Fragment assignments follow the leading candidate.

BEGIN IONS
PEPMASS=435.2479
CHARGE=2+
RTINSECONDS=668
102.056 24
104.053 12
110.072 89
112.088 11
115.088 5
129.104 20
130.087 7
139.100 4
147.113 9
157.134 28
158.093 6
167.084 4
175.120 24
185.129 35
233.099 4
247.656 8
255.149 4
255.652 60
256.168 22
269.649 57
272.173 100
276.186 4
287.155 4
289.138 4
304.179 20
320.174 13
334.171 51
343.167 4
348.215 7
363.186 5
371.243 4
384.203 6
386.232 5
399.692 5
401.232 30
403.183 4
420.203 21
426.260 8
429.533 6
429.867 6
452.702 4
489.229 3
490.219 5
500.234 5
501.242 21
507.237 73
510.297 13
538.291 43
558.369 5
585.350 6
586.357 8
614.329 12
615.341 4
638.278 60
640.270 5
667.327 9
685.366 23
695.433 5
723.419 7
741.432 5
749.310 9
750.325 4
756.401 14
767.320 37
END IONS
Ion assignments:
175.120,y1
272.173,y2
501.242,y5
614.329,y6
685.366,y7
756.401,y8
185.129,b2
256.168,b3
158.093,y1-NH3
255.149,y2-NH3
157.134,a2
112.088,Imm-R-NH3
Top candidate: IAALGGDPR
Assignment confidence: 99%
PTMs: none
Chemical formula: C37H64N12O12
Calculated mass: 868.4767 Da
Mass error: +5.3 ppm
Share of listed intensity explained: 27%
Bond coverage: 6 of 8
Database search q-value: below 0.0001
From protein: AIR synthase related protein, C-terminal domain (DEACI_1918, A0A8S0WNE0)
Residues: 800-808
Protein's organism: Acididesulfobacillus acetoxydans
Measured neutral mass: 868.481 Da
Order taken from the database: G5-D7
Probably mixed in: RFPHEMSGGMR [z=3] - b2 304.179, y3 363.186, b3 401.232, y4 420.203, y5 507.237, b4 538.291, y6 638.278, y7 767.320

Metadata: organism=Acididesulfobacillus acetoxydans. Conditions of this sample: strain: DSM 29876; material: cells; medium: anoxic basal medium with glycerol and yeast extract; time: mid-exponential phase; treatment: nitrate as electron acceptor (20 mM nitrate). Digested with trypsin. Peptides were fragmented with HCD and the spectra were recorded on Orbitrap Exploris 480.